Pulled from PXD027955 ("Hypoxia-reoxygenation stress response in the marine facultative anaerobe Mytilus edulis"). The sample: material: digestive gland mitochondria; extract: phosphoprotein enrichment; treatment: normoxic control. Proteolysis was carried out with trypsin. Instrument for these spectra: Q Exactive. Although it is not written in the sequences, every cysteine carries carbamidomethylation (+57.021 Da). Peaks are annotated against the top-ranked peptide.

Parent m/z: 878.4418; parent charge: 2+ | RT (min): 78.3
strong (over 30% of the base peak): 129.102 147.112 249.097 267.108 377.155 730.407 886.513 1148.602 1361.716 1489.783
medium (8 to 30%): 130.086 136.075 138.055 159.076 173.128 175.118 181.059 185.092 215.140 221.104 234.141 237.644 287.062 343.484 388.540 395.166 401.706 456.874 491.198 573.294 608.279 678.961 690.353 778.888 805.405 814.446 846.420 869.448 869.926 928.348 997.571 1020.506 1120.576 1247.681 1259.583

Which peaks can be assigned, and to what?
ion	m/z
y1 +K	147.112
y6	730.407
y7 +R	886.513
y9 +FD	1148.602
y10 +V	1247.681
y11 +N	1361.716
y12 +Q	1489.783
b2 +EH	267.108
b3 +Q	395.166
b5 +NV	608.279
y1-18	129.102
y1-17	130.086
b2-18	249.097
b3-18	377.155
b4-18	491.198
p-18^2	869.448
p-17^2	869.926

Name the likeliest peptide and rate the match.
EHQNVFDRPPELFK
Confidence: high

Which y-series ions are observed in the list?
y1, y6, y7, y9, y10, y11 and y12.

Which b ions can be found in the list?
b2, b3 and b5.

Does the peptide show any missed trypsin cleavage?
None.